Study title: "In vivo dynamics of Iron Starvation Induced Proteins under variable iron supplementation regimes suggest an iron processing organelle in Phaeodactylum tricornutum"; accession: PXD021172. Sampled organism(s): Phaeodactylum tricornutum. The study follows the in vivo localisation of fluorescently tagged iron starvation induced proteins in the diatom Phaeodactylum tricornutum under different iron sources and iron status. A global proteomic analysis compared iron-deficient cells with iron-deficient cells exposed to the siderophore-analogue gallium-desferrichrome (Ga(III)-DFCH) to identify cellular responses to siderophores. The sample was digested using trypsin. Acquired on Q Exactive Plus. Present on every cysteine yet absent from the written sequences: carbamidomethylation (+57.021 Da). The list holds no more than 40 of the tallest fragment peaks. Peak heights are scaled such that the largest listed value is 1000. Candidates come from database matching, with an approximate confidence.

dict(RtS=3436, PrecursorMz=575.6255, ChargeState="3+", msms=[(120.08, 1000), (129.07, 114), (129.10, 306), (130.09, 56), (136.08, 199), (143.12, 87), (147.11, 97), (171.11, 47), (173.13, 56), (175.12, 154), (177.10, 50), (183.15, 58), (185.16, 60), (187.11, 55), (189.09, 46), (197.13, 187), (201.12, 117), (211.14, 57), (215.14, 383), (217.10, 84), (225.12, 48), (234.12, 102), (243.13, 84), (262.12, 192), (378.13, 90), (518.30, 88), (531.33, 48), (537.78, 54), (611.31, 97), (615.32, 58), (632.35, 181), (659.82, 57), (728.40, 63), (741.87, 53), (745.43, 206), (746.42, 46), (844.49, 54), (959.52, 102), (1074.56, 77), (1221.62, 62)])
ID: EIFNFDDVLNSQRK (high, 99%)
Formula: C76H117N21O25 | Monoisotopic mass: 1723.8529 Da | Intensity explained: 71% | Protein match: Protein translocase subunit SecA (secA, B7FNY2) | Organism: Phaeodactylum tricornutum | Order not fixed by the main ion series: E1-I2, F3-N4, S11-R13
Peak labels:
120.08 → Imm-F
215.14 → a2
129.10 → y1-18
745.43 → y6
262.12 → internal FN
632.35 → y5
234.12 → internal FN-28
959.52 → y8
611.31 → y10(2+)
147.11 → y1
378.13 → internal FDD
518.30 → y4
243.13 → b2
1074.56 → y9
728.40 → y6-17
1221.62 → y10
615.32 → y5-17
659.82 → y11-17(2+)
130.09 → y1-17
537.78 → y9(2+)
844.49 → y7
741.87 → y12(2+)
225.12 → b2-18